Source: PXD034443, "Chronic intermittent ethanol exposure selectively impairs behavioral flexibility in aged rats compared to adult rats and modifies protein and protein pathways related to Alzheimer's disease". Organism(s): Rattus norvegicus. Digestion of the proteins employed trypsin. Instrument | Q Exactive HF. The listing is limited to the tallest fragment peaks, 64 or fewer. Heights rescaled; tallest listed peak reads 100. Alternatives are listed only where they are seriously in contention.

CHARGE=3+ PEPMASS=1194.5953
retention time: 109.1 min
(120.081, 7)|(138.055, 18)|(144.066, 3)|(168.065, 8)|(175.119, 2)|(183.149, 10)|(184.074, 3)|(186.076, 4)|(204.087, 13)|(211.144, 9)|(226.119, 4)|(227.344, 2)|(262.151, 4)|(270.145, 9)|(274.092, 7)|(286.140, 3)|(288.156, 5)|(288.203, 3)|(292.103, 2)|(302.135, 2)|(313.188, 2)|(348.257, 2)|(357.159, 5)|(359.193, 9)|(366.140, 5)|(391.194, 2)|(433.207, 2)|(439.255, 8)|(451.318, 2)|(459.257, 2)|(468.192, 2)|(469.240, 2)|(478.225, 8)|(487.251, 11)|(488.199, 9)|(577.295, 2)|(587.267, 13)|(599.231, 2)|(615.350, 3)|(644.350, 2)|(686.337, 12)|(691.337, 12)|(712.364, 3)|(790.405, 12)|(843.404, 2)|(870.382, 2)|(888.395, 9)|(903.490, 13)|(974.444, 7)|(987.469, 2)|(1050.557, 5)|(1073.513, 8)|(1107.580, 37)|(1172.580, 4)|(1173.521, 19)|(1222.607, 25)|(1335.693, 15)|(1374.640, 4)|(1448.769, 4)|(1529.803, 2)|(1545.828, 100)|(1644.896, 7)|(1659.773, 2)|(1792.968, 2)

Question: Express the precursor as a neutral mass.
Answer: 3580.764 Da; that is (m/z − 1.00728) times 3.

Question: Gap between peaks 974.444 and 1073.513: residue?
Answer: The gap comes to 99.069. The residue that fits is valine (V), residue mass 99.068.

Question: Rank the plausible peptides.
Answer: SSLAQPQMMVVSDVADMFVPLLDGFLVNVSESR
Conf.: 99%

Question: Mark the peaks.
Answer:
1545.83 y(14)
1107.58 y(10)
1222.61 y(11)
1335.69 y(12)
903.49 y(8)
587.27 int. PQMMV
790.41 y(7)
686.34 int. PQMMVV
691.34 y(6)
487.25 b(5)
183.15 int. PL-CO
359.19 b(4)
211.14 int. PL
488.20 int. PQMM
270.15 b(3)-H2O
478.23 y(4)
1073.51 b(10)
439.26 int. PLLD
120.08 immonium F
974.44 b(9)
1644.90 y(15)
1050.56 y(9)
288.16 b(3)
357.16 int. PQM
1448.77 y(13)
262.15 y(2)
1374.64 b(13)
226.12 int. QP
1172.58 b(11)
712.36 b(7)
286.14 int. DVA
302.14 int. VSD
175.12 y(1)
577.30 y(5)
469.24 b(5)-H2O
313.19 int. LAQ
843.40 b(8)
459.26 a(5)
1659.77 b(16)
391.19 y(3)
433.21 int. LDGF

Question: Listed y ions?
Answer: y1, y2, y3, y4, y5, y6, y7, y8, y9, y10, y11, y12, y13, y14 and y15.

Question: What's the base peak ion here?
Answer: The peak at m/z 1545.828 is assigned to y(14), which represents the last 14 residues (PLLDGFLVNVSESR), charge 1+.

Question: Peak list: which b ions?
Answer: b3, b4, b5, b7, b8, b9, b10, b11, b13 and b16.